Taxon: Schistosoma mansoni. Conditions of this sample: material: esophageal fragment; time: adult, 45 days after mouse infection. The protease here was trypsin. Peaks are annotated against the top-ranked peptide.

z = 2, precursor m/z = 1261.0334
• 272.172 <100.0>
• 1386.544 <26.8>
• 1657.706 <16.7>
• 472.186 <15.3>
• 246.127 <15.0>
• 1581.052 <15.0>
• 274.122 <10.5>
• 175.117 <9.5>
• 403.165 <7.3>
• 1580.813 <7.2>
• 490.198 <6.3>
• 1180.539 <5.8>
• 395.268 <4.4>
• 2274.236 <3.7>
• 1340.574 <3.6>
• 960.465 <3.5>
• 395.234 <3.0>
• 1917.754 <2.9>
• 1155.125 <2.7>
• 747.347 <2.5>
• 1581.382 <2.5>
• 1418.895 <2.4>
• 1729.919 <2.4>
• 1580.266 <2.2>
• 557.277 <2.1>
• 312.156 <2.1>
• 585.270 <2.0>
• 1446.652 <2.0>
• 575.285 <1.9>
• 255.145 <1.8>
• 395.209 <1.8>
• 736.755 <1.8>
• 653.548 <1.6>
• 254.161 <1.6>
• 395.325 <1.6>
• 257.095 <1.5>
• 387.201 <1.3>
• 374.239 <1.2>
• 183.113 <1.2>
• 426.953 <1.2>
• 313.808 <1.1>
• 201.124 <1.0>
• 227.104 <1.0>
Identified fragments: 175.117 (y1); 183.113 (int. SI-H2O); 201.124 (int. SI); 246.127 (a2); 254.161 (y2-H2O); 255.145 (y2-NH3); 272.172 (y2); 274.122 (b2); 312.156 (int. VDP); 387.201 (y3); 403.165 (b3); 472.186 (b4-H2O); 490.198 (b4); 585.270 (b5-H2O); 747.347 (y6); 960.465 (y9); 1180.539 (y11); 1340.574 (y12); 1657.706 (y15)
Proposed peptide: C[+57.0215]LESIC[+57.0215]TPGYC[+57.0215]GYGGVC[+57.0215]TVDPR
Match probability: 0.99
Alternative assignments: none
PTMs: carbamidomethylation on C1, carbamidomethylation on C6, carbamidomethylation on C11 and carbamidomethylation on C17 | Formula: C104H161N29O36S4 | Backbone bonds with an ion: 11 of 21 | Observed mass: 2520.052 Da